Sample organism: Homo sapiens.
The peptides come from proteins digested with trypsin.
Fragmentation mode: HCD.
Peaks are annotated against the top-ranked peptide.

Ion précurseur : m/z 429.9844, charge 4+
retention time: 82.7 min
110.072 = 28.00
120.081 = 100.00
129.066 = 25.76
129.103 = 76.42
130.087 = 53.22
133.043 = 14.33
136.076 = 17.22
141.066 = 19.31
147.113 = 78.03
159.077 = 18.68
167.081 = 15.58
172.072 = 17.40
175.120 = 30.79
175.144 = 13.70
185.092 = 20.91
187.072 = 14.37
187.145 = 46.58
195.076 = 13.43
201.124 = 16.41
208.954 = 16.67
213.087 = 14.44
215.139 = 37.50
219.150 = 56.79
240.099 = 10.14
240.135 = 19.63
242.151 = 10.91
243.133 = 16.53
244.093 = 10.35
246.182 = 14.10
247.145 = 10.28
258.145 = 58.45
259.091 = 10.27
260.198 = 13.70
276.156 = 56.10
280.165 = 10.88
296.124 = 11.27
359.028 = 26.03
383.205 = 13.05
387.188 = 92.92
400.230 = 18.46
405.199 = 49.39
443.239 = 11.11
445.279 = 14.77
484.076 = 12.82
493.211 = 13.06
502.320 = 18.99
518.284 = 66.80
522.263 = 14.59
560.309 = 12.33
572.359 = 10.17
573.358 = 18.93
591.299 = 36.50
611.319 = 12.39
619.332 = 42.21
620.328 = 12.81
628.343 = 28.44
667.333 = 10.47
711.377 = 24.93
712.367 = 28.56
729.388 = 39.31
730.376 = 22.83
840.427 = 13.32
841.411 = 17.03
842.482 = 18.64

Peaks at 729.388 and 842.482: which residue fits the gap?
They sit 113.094 apart, and that matches leucine or isoleucine (L/I) (residue mass 113.084).

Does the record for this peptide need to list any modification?
No, none.

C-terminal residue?
K, that is, lysine.

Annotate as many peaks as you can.
147.113 = y1 +K, 276.156 = y2 +E, 405.199 = y3 +E, 518.284 = y4 +I, 619.332 = y5 +T, 400.230 = b3 +KRD, 628.343 = b5 +VE, 729.388 = b6 +T, 842.482 = b7 +L, 129.103 = y1-H2O, 130.087 = y1-NH3, 258.145 = y2-H2O, 387.188 = y3-H2O, 383.205 = b3-NH3, 611.319 = b5-NH3, 711.377 = b6-H2O, 712.367 = b6-NH3, 187.145 = int TL-CO, 215.139 = int TL, 242.151 = int LQ, 243.133 = int IE, 259.091 = int EE

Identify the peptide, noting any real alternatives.
1. KRDVETLQQTIEEK	99%

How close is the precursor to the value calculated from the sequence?
m/z calculated: 429.9836. Resulting error: +1.8 ppm.

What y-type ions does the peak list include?
y1, y2, y3, y4 and y5.

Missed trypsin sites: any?
2 (after K1 and R2).